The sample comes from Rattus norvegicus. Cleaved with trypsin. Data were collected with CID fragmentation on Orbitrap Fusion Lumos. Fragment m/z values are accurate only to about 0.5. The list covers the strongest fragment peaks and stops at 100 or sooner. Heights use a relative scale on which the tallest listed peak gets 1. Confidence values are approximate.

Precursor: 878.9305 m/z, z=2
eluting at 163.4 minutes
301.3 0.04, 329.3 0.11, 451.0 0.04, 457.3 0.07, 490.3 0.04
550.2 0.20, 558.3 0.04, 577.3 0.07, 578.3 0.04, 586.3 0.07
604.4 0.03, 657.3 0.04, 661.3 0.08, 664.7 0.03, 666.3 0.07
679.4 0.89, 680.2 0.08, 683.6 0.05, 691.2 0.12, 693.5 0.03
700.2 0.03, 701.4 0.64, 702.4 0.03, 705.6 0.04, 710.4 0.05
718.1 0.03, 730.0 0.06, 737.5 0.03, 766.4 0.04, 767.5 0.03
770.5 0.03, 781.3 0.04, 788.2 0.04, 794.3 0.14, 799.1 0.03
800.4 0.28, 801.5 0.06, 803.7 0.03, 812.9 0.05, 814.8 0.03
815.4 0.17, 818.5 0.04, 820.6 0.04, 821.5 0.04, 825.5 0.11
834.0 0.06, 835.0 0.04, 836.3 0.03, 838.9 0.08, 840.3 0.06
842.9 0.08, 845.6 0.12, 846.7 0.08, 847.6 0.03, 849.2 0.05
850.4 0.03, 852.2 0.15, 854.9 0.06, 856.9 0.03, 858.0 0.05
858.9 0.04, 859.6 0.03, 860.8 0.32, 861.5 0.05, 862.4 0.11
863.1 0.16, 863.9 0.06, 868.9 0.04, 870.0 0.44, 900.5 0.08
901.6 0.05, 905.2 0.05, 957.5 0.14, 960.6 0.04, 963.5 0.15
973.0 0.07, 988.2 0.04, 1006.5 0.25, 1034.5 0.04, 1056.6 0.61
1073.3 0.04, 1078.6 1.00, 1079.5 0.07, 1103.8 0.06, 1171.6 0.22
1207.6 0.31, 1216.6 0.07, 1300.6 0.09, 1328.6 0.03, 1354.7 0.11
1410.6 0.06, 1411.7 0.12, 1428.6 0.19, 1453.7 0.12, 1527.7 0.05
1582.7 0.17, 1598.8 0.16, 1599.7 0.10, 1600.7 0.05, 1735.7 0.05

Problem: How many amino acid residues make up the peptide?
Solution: It has 12 residues.

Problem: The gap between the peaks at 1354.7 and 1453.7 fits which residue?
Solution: Gap 99.0: valine (V), residue mass 99.1.

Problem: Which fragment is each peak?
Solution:
mz,ion
301.3,a1
329.3,b1
457.3,b2
550.2,y4
558.3,a3
586.3,b3
661.3,y5-H2O
679.4,y5
680.2,y5 M+1
701.4,b4
702.4,b4 M+1
794.3,y6
800.4,b5
801.5,b5 M+1
870.0,precursor-H2O²⁺
957.5,y7
963.5,b6
1056.6,y8
1078.6,b7
1079.5,b7 M+1
1171.6,y9
1207.6,b8
1300.6,y10
1354.7,b9
1410.6,y11-H2O
1411.7,y11-NH3
1428.6,y11
1453.7,b10
1582.7,b11

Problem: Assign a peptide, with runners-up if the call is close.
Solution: (tmt)-VQEDVYDEFVER
Est. probability: 0.99

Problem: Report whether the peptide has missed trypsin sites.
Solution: Zero missed sites.

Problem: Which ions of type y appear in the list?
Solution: y4, y5, y6, y7, y8, y9, y10 and y11.